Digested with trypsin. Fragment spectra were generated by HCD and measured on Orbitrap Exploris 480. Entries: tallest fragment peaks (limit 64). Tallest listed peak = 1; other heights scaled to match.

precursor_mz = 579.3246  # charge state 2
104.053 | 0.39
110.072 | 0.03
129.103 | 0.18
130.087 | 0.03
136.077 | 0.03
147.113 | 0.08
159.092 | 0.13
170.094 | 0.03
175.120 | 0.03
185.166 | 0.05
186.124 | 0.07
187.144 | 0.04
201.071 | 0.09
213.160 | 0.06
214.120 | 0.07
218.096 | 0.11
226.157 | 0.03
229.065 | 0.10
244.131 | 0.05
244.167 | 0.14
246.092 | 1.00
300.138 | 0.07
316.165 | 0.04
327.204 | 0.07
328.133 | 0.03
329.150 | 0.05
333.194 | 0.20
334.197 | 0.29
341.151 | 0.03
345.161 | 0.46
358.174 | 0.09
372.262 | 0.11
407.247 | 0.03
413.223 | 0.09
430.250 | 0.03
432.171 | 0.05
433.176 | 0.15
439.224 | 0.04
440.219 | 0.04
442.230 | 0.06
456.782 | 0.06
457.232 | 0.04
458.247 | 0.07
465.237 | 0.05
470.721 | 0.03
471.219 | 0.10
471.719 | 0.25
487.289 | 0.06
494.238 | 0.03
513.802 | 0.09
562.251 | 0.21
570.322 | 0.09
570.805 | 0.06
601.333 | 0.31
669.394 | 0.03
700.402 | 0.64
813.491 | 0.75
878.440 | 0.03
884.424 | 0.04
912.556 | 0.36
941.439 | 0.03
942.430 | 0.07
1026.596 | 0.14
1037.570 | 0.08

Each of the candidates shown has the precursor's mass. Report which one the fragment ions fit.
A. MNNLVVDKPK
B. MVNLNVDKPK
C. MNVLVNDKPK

C
Matching the b and y ions to the spectrum gives 9 for A, 11 for B and 15 for C.

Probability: 99%
Assignments: 104.053 imm M | 129.103 y1-H2O+ | 130.087 y1-NH3+ | 147.113 y1+ | 185.166 int VL-CO | 186.124 int NV-CO | 213.160 int VL | 214.120 int NV | 218.096 a2+ | 226.157 y2-H2O+ | 229.065 b2-NH3+ | 244.131 int DK | 244.167 y2+ | 246.092 b2+ | 327.204 int NVL | 328.133 b3-NH3+ | 329.150 int VND | 345.161 b3+ | 358.174 int NDK | 372.262 y3+ | 407.247 y7++ | 430.250 a4+ | 442.230 int LVND | 456.782 y8++ | 458.247 b4+ | 487.289 y4+ | 513.802 y9++ | 570.322 parent-H2O++ | 570.805 parent-NH3++ | 601.333 y5+ | 700.402 y6+ | 813.491 y7+ | 912.556 y8+ | 1026.596 y9+